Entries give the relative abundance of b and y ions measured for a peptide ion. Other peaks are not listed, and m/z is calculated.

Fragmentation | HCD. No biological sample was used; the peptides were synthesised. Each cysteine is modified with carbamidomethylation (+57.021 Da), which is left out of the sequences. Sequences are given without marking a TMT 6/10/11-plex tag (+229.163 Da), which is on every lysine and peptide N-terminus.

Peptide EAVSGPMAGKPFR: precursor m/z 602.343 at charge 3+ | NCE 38
1) (175.119 509) y1
2) (322.187 30) y2
3) (359.213 440) b1
4) (388.753 60) y4++
5) (417.263 70) y5++
6) (419.240 350) y3
7) (430.250 380) b2
8) (452.782 120) y6++
9) (529.318 380) b3
10) (566.829 250) y8++
11) (595.339 280) y9++
12) (616.350 250) b4
13) (638.855 430) y10++
14) (673.372 999) b5
15) (688.390 320) y11++
16) (693.894 729) b10++
17) (723.908 519) y12++
18) (815.955 280) b12++
19) (833.519 180) y5
20) (901.465 100) b7
21) (904.557 130) y6
22) (972.502 50) b8
23) (1029.524 30) b9
24) (1035.597 70) y7
25) (1132.650 100) y8
26) (1189.671 70) y9
27) (1276.703 170) y10

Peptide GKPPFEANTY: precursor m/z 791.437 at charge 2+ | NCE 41
1) (182.081 130) y1
2) (283.129 100) y2
3) (287.192 120) b1
4) (493.315 390) b5++
5) (557.837 999) b6++
6) (593.355 310) b7++
7) (644.450 470) b2
8) (650.377 330) b8++
9) (700.901 20) b9++
10) (741.502 40) b3
11) (841.373 20) y7
12) (938.425 220) y8
13) (985.624 50) b5
14) (1114.666 120) b6
15) (1185.703 30) b7

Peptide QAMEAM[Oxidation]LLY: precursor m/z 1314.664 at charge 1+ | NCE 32
1) (295.165 10) y2
2) (358.229 350) b1
3) (429.266 420) b2
4) (560.306 410) b3
5) (689.349 909) b4
6) (760.386 999) b5
7) (907.422 450) b6
8) (1020.506 320) b7
9) (1133.590 160) b8

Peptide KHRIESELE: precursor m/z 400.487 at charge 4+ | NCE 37
1) (148.060 779) y1
2) (261.145 40) y2
3) (294.201 120) b3+++
4) (331.896 50) b4+++
5) (362.747 80) b2++
6) (374.910 639) b5+++
7) (403.920 430) b6+++
8) (440.798 110) b3++
9) (446.935 999) b7+++
10) (484.629 80) b8+++
11) (561.861 280) b5++
12) (587.428 40) b1
13) (605.377 200) b6++
14) (669.898 430) b7++